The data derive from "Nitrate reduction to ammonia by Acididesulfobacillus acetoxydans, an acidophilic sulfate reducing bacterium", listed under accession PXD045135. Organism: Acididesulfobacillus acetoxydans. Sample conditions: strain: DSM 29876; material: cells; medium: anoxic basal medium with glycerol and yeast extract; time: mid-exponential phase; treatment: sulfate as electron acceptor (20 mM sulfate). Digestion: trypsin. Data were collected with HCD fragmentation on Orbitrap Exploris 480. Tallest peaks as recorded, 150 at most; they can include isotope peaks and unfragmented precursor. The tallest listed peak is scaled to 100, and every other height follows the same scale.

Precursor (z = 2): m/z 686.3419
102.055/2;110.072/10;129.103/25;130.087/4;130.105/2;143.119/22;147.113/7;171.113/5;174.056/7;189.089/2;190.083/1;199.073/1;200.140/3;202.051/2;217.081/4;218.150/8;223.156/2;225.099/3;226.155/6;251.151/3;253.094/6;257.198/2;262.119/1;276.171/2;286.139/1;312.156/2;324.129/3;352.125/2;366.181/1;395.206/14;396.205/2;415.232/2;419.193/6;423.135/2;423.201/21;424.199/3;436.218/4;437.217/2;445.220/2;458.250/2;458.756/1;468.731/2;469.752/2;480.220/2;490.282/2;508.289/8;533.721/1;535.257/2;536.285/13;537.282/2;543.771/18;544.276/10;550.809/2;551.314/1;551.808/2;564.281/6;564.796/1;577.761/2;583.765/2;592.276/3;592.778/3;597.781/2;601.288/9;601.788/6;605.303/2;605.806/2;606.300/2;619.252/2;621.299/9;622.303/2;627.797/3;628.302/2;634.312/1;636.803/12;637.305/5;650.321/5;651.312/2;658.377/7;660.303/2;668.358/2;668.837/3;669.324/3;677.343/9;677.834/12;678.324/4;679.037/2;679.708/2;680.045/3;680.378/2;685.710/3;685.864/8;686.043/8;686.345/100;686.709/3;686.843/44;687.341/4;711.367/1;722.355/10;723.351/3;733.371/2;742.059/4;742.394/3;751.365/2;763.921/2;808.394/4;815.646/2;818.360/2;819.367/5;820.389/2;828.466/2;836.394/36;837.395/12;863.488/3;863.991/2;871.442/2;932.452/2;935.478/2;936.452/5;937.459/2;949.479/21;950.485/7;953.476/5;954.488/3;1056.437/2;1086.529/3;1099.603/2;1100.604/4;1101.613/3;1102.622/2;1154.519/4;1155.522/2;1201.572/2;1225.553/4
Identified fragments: 110.072 (immonium H), 129.103 (y1-H2O), 130.087 (y1-NH3), 130.105 (y1-H2O isotope), 143.119 (a2), 147.113 (y1), 171.113 (b2), 200.140 (y2-H2O), 218.150 (y2), 223.156 (int(HI-CO)), 225.099 (int(DH-CO)), 251.151 (int(HI)), 253.094 (int(DH)), 286.139 (b3), 324.129 (int(ADH)), 395.206 (a4), 419.193 (y3-NH3), 423.201 (b4), 436.218 (y3), 437.217 (int(ADHI)), 468.731 (b9++), 480.220 (int(DHIN)), 508.289 (a5), 535.257 (y9-NH3++), 536.285 (b5), 543.771 (y9++), 544.276 (y9++ isotope), 564.281 (y4), 577.761 (b10++), 592.276 (y10-H2O++), 592.778 (y10-H2O++ isotope), 601.288 (y10++), 601.788 (y10++ isotope), 621.299 (y5), 622.303 (y5 isotope), 627.797 (y11-H2O++), 628.302 (y11-H2O++ isotope), 636.803 (y11++), 637.305 (y11++ isotope), 650.321 (b6), 677.343 (p-H2O++), 677.834 (p-NH3++), 722.355 (y6), 733.371 (b7-H2O), 751.365 (b7), 808.394 (b8), 819.367 (y7-NH3), 836.394 (y7), 837.395 (y7 isotope), 932.452 (y8-NH3), 936.452 (b9), 937.459 (b9 isotope), 949.479 (y8), 950.485 (y8 isotope), 1086.529 (y9), 1154.519 (b10), 1155.522 (b10 isotope), 1201.572 (y10), 1225.553 (b11)
What it could be:
* VADHINTGQW(+31.99)AK	0.90
PTMs: dioxidation on W10
Chemical formula: C59H90N18O20
Theoretical neutral mass: 1370.6579 Da
Precursor error: +8.3 ppm
Intensity explained: 56%
Bond coverage: 11 of 11
Protein match: Phosphoserine aminotransferase (serC, A0A8S0XUR1)
Residues: 89-100
Measured neutral mass: 1370.669 Da